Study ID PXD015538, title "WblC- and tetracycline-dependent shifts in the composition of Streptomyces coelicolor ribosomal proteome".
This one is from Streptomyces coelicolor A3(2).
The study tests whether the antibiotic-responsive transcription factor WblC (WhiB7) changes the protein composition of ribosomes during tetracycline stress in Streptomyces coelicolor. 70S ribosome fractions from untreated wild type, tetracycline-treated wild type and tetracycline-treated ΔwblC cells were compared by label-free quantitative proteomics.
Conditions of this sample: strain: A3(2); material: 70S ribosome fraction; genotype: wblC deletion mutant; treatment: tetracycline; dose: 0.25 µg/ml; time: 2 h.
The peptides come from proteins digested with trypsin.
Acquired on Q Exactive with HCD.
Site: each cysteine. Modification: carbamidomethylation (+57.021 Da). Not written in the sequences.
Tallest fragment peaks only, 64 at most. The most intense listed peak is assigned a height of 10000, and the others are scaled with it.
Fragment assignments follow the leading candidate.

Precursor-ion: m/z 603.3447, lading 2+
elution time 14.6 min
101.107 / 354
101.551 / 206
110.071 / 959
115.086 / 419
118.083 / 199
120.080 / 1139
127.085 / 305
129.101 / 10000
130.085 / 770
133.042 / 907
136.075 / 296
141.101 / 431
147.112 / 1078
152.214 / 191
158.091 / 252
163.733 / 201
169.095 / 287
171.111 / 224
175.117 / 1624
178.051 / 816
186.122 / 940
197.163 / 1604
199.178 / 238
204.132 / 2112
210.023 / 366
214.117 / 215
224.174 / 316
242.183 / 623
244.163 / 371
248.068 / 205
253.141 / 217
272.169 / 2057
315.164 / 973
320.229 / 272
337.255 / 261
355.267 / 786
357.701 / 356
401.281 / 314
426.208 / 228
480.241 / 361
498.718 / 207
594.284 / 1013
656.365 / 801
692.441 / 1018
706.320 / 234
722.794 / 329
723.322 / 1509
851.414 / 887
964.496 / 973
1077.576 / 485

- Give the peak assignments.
  147.112 → y1 +K
204.132 → y2 +G
480.241 → y4 +FE
594.284 → y6 +GG
723.322 → y7 +E
851.414 → y8 +K
426.208 → y8++
964.496 → y9 +I
1077.576 → y10 +L
242.183 → b2 +KL
355.267 → b3 +I
129.101 → y1-H2O
130.085 → y1-NH3
186.122 → y2-H2O
315.164 → y3-H2O
224.174 → b2-H2O
337.255 → b3-H2O
101.107 → a1
120.080 → immonium F

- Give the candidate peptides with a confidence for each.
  {"KLIKEGGFEGK": "99%"}

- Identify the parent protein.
  BldKB, putative ABC transport system lipoprotein (bldKB, Q93IU2), residues 426 to 436.